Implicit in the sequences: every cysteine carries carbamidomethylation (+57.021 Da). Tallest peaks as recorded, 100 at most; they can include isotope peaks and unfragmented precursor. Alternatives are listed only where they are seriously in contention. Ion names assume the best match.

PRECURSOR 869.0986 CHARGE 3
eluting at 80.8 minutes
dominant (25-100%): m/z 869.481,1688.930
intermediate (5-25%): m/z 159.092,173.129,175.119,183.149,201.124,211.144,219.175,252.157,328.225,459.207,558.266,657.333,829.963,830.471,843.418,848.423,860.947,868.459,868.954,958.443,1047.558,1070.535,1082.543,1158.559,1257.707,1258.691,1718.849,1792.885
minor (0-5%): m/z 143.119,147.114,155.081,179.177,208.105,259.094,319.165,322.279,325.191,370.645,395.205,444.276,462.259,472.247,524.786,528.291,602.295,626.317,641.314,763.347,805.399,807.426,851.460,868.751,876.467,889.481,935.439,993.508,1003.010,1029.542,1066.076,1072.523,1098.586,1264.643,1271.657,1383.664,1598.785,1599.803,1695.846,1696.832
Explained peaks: 159.092 = immonium W, 173.129 = a2, 175.119 = y1, 201.124 = b2, 395.205 = y3, 459.207 = b4, 558.266 = y4, 657.333 = y5, 843.418 = y6, 848.423 = y14 2+, 958.443 = y7, 1158.559 = y9, 1271.657 = y10, 1598.785 = y13, 1695.846 = y14, 1792.885 = y15
Peptide: SLEELPSGPPPETLSLDWVYGYR (98%)
Chemical formula: C120H177N27O38
Monoisotopic mass: 2604.2748 Da
Share of listed intensity explained: 27%
Source protein: Echinoderm microtubule-associated protein-like 3 (EML3, Q32P44)
Order taken from the database: S1-L2, L5-G8, P11-T13, S15-L16, G21-Y22

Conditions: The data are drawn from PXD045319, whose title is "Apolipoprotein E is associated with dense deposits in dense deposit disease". Sample origin: Homo sapiens. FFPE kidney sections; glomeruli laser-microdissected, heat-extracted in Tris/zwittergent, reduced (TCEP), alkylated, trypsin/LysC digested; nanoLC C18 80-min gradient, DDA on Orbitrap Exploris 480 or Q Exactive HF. Conditions of this sample: material: laser-microdissected glomeruli (FFPE kidney biopsy); clinical group: C3 glomerulonephritis. Protease for the digest: trypsin.